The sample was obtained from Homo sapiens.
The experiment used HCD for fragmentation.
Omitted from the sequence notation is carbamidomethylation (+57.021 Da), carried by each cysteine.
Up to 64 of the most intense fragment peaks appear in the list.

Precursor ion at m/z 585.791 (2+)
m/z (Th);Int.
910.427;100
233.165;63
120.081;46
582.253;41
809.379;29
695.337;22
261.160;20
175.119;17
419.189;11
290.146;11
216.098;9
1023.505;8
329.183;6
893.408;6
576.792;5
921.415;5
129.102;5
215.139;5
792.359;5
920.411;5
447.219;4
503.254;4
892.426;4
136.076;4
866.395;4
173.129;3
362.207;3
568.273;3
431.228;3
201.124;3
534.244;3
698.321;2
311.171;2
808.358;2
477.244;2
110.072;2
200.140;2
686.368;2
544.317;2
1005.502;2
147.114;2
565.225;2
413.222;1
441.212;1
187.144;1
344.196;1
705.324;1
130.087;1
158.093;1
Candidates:
#1 FLTNLYEDR (confident, 99%)
Formula: C53H79N13O17
Cleavages seen: 8 of 8
Protein match: Septin-1 (SEPTIN1, Q8WYJ6)
Taxon: Homo sapiens
Observed mass: 1169.567 Da
Explained peaks:
120.081	Imm-F
136.076	Imm-Y
158.093	y1-NH3
175.119	y1
187.144	internal LT-CO
215.139	internal LT
216.098	internal TN
233.165	a2
261.160	b2
290.146	y2
311.171	internal LTN-H2O
329.183	internal LTN
344.196	b3-H2O
362.207	b3
419.189	y3
503.254	y8-H2O^2
565.225	y4-NH3
576.792	precursor-H2O^2
582.253	y4
695.337	y5
792.359	y6-NH3
809.379	y6
893.408	y7-NH3
910.427	y7
1005.502	y8-H2O
1023.505	y8